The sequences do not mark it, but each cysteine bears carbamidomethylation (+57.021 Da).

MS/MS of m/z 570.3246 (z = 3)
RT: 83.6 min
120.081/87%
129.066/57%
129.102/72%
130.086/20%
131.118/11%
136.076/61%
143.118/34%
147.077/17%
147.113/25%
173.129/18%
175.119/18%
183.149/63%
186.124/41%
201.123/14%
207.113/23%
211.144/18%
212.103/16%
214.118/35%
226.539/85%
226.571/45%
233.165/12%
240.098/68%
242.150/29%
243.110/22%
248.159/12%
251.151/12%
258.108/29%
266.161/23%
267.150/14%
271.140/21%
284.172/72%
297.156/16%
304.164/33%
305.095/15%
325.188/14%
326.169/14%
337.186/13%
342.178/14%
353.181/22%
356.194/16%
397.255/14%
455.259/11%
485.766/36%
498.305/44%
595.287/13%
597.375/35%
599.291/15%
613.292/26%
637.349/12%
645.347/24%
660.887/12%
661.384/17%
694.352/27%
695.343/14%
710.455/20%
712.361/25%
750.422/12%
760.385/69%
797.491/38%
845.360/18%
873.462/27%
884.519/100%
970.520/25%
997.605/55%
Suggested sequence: EQIQNVLSSLVTIHK (prob. 0.99)
Modified residues: none; Formula: C75H129N21O24; Calculated mass: 1707.9519 Da; Precursor mass error: +0.0 ppm; Explained intensity: 42%; Protein: DNA repair protein RecN (Ferpe_1128, H9UCI6); Position in protein: 101-115; Species: Fervidobacterium pennivorans; Measured neutral mass: 1707.952 Da; Residues the ladder does not order: E1-Q2, I3-N5
Matched peaks: [(884.519, "y8"), (129.102, "y1-H2O"), (284.172, "y2"), (240.098, "b2-H2O"), (997.605, "y9"), (498.305, "y4"), (797.491, "y7"), (597.375, "y5"), (258.108, "b2"), (694.352, "b6-H2O"), (613.292, "b5"), (712.361, "b6"), (147.113, "y1"), (266.161, "y2-H2O"), (353.181, "b3-H2O"), (130.086, "y1-NH3"), (710.455, "y6"), (661.384, "y12-H2O^2+ M+1"), (356.194, "internal-IQN"), (342.178, "internal-QNV"), (397.255, "y3"), (595.287, "b5-H2O"), (660.887, "y12-H2O^2+"), (455.259, "internal-IQNV")]

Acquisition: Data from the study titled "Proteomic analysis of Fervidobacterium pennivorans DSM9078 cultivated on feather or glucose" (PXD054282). Source organism: Fervidobacterium pennivorans DSM 9078. The sample: strain: DSM 9078; genome: CP003260. The peptides come from proteins digested with trypsin. Data were collected on Orbitrap Exploris 480.